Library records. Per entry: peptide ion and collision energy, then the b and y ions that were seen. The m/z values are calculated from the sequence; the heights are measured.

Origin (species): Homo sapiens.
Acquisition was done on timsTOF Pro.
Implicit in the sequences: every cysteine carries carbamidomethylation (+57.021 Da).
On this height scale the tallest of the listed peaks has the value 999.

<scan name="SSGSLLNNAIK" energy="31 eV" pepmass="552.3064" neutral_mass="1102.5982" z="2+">
<peaks>
<peak Mz="232.093" relInt="73" ion="b3"/>
<peak Mz="260.197" relInt="92" ion="y2"/>
<peak Mz="319.125" relInt="129" ion="b4"/>
<peak Mz="331.234" relInt="89" ion="y3"/>
<peak Mz="432.209" relInt="67" ion="b5"/>
<peak Mz="445.277" relInt="258" ion="y4"/>
<peak Mz="545.293" relInt="48" ion="b6"/>
<peak Mz="559.320" relInt="254" ion="y5"/>
<peak Mz="659.336" relInt="34" ion="b7"/>
<peak Mz="672.404" relInt="999" ion="y6"/>
<peak Mz="773.379" relInt="42" ion="b8"/>
<peak Mz="785.488" relInt="410" ion="y7"/>
<peak Mz="844.416" relInt="83" ion="b9"/>
<peak Mz="872.520" relInt="235" ion="y8"/>
<peak Mz="929.541" relInt="582" ion="y9"/>
<peak Mz="957.500" relInt="54" ion="b10"/>
<peak Mz="1016.573" relInt="71" ion="y10"/>
</peaks>
</scan>

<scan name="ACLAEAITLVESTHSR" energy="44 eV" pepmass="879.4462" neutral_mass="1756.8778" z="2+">
<peaks>
<peak Mz="232.075" relInt="999" ion="b2"/>
<peak Mz="345.159" relInt="490" ion="b3"/>
<peak Mz="416.196" relInt="712" ion="b4"/>
<peak Mz="500.258" relInt="293" ion="y4"/>
<peak Mz="545.239" relInt="754" ion="b5"/>
<peak Mz="587.290" relInt="502" ion="y5"/>
<peak Mz="616.276" relInt="161" ion="b6"/>
<peak Mz="716.332" relInt="544" ion="y6"/>
<peak Mz="729.360" relInt="586" ion="b7"/>
<peak Mz="815.401" relInt="341" ion="y7"/>
<peak Mz="830.408" relInt="431" ion="b8"/>
<peak Mz="928.485" relInt="311" ion="y8"/>
<peak Mz="943.492" relInt="317" ion="b9"/>
<peak Mz="1029.532" relInt="293" ion="y9"/>
<peak Mz="1142.616" relInt="455" ion="y10"/>
<peak Mz="1213.654" relInt="790" ion="y11"/>
<peak Mz="1342.696" relInt="413" ion="y12"/>
<peak Mz="1413.733" relInt="359" ion="y13"/>
<peak Mz="1526.817" relInt="269" ion="y14"/>
</peaks>
</scan>

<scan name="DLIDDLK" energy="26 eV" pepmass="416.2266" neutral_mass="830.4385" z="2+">
<peaks>
<peak Mz="229.118" relInt="136" ion="b2"/>
<peak Mz="260.197" relInt="174" ion="y2"/>
<peak Mz="342.202" relInt="13" ion="b3"/>
<peak Mz="375.224" relInt="242" ion="y3"/>
<peak Mz="457.229" relInt="187" ion="b4"/>
<peak Mz="490.251" relInt="449" ion="y4"/>
<peak Mz="603.335" relInt="999" ion="y5"/>
<peak Mz="685.340" relInt="92" ion="b6"/>
<peak Mz="716.419" relInt="21" ion="y6"/>
</peaks>
</scan>

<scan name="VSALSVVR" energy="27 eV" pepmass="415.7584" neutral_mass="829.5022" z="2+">
<peaks>
<peak Mz="373.256" relInt="418" ion="y3"/>
<peak Mz="458.261" relInt="361" ion="b5"/>
<peak Mz="460.288" relInt="889" ion="y4"/>
<peak Mz="557.329" relInt="304" ion="b6"/>
<peak Mz="573.372" relInt="779" ion="y5"/>
<peak Mz="644.409" relInt="775" ion="y6"/>
<peak Mz="731.441" relInt="999" ion="y7"/>
</peaks>
</scan>

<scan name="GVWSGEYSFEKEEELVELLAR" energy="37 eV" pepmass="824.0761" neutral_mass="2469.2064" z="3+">
<peaks>
<peak Mz="343.176" relInt="847" ion="b3"/>
<peak Mz="359.240" relInt="496" ion="y3"/>
<peak Mz="430.208" relInt="935" ion="b4"/>
<peak Mz="472.324" relInt="591" ion="y4"/>
<peak Mz="601.367" relInt="999" ion="y5"/>
<peak Mz="616.273" relInt="512" ion="b6"/>
<peak Mz="664.875" relInt="663" ion="y11^2"/>
<peak Mz="700.435" relInt="631" ion="y6"/>
<peak Mz="764.833" relInt="671" ion="b13^2"/>
<peak Mz="779.336" relInt="328" ion="b7"/>
<peak Mz="802.930" relInt="855" ion="y13^2"/>
<peak Mz="813.519" relInt="216" ion="y7"/>
<peak Mz="829.354" relInt="815" ion="b14^2"/>
<peak Mz="846.446" relInt="903" ion="y14^2"/>
<peak Mz="927.978" relInt="935" ion="y15^2"/>
<peak Mz="942.562" relInt="536" ion="y8"/>
<peak Mz="1021.010" relInt="703" ion="y17^2"/>
<peak Mz="1064.526" relInt="847" ion="y18^2"/>
<peak Mz="1071.604" relInt="727" ion="y9"/>
<peak Mz="1142.479" relInt="304" ion="b10"/>
<peak Mz="1148.555" relInt="639" ion="b20^2"/>
<peak Mz="1157.566" relInt="471" ion="y19^2"/>
<peak Mz="1200.647" relInt="471" ion="y10"/>
</peaks>
</scan>

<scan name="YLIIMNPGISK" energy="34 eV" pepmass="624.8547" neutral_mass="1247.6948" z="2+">
<peaks>
<peak Mz="277.155" relInt="627" ion="b2"/>
<peak Mz="347.229" relInt="671" ion="y3"/>
<peak Mz="390.239" relInt="656" ion="b3"/>
<peak Mz="404.250" relInt="999" ion="y4"/>
<peak Mz="501.303" relInt="715" ion="y5"/>
<peak Mz="503.323" relInt="146" ion="b4"/>
<peak Mz="615.346" relInt="700" ion="y6"/>
<peak Mz="634.363" relInt="715" ion="b5"/>
<peak Mz="746.387" relInt="707" ion="y7"/>
<peak Mz="859.471" relInt="824" ion="y8"/>
<peak Mz="902.480" relInt="262" ion="b8"/>
<peak Mz="972.555" relInt="751" ion="y9"/>
</peaks>
</scan>

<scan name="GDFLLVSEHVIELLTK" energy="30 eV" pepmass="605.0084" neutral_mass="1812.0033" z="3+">
<peaks>
<peak Mz="248.160" relInt="479" ion="y2"/>
<peak Mz="320.124" relInt="467" ion="b3"/>
<peak Mz="433.208" relInt="538" ion="b4"/>
<peak Mz="474.329" relInt="403" ion="y4"/>
<peak Mz="584.832" relInt="999" ion="y10^2"/>
<peak Mz="603.371" relInt="345" ion="y5"/>
<peak Mz="634.366" relInt="660" ion="y11^2"/>
<peak Mz="645.361" relInt="654" ion="b6"/>
<peak Mz="690.909" relInt="806" ion="y12^2"/>
<peak Mz="716.455" relInt="642" ion="y6"/>
<peak Mz="747.451" relInt="631" ion="y13^2"/>
<peak Mz="815.524" relInt="847" ion="y7"/>
<peak Mz="820.985" relInt="614" ion="y14^2"/>
<peak Mz="952.583" relInt="240" ion="y8"/>
<peak Mz="1168.657" relInt="134" ion="y10"/>
</peaks>
</scan>

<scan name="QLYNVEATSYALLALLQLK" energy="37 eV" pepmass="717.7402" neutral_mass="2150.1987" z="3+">
<peaks>
<peak Mz="388.255" relInt="479" ion="y3"/>
<peak Mz="501.340" relInt="999" ion="y4"/>
<peak Mz="614.424" relInt="473" ion="y5"/>
<peak Mz="618.325" relInt="567" ion="b5"/>
<peak Mz="685.461" relInt="284" ion="y6"/>
<peak Mz="747.367" relInt="260" ion="b6"/>
<peak Mz="798.545" relInt="567" ion="y7"/>
<peak Mz="911.629" relInt="981" ion="y8"/>
<peak Mz="919.452" relInt="497" ion="b8"/>
<peak Mz="982.666" relInt="343" ion="y9"/>
<peak Mz="1145.729" relInt="136" ion="y10"/>
<peak Mz="1232.761" relInt="603" ion="y11"/>
<peak Mz="1240.584" relInt="325" ion="b11"/>
<peak Mz="1404.846" relInt="402" ion="y13"/>
</peaks>
</scan>

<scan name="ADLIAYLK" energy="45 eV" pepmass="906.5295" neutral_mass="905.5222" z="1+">
<peaks>
<peak Mz="300.155" relInt="658" ion="b3"/>
<peak Mz="413.239" relInt="535" ion="b4"/>
<peak Mz="423.260" relInt="576" ion="y3"/>
<peak Mz="484.277" relInt="652" ion="b5"/>
<peak Mz="494.297" relInt="999" ion="y4"/>
<peak Mz="607.381" relInt="400" ion="y5"/>
<peak Mz="647.340" relInt="658" ion="b6"/>
<peak Mz="720.465" relInt="582" ion="y6"/>
<peak Mz="760.424" relInt="53" ion="b7"/>
</peaks>
</scan>

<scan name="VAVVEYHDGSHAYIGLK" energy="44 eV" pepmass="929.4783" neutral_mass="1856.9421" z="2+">
<peaks>
<peak Mz="260.197" relInt="690" ion="y2"/>
<peak Mz="317.218" relInt="783" ion="y3"/>
<peak Mz="369.250" relInt="546" ion="b4"/>
<peak Mz="430.302" relInt="560" ion="y4"/>
<peak Mz="498.292" relInt="755" ion="b5"/>
<peak Mz="593.366" relInt="460" ion="y5"/>
<peak Mz="888.494" relInt="999" ion="y8"/>
<peak Mz="913.441" relInt="639" ion="b8"/>
<peak Mz="945.515" relInt="582" ion="y9"/>
<peak Mz="1060.542" relInt="539" ion="y10"/>
<peak Mz="1197.601" relInt="712" ion="y11"/>
<peak Mz="1265.591" relInt="568" ion="b12"/>
<peak Mz="1360.664" relInt="489" ion="y12"/>
</peaks>
</scan>

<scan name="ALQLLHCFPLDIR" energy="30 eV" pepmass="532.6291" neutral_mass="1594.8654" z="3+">
<peaks>
<peak Mz="288.203" relInt="782" ion="y2"/>
<peak Mz="313.187" relInt="619" ion="b3"/>
<peak Mz="403.230" relInt="751" ion="y3"/>
<peak Mz="585.808" relInt="867" ion="y9^2"/>
<peak Mz="613.367" relInt="999" ion="y5"/>
<peak Mz="642.350" relInt="534" ion="y10^2"/>
<peak Mz="760.435" relInt="612" ion="y6"/>
<peak Mz="920.466" relInt="434" ion="y7"/>
<peak Mz="1057.525" relInt="287" ion="y8"/>
<peak Mz="1170.609" relInt="472" ion="y9"/>
</peaks>
</scan>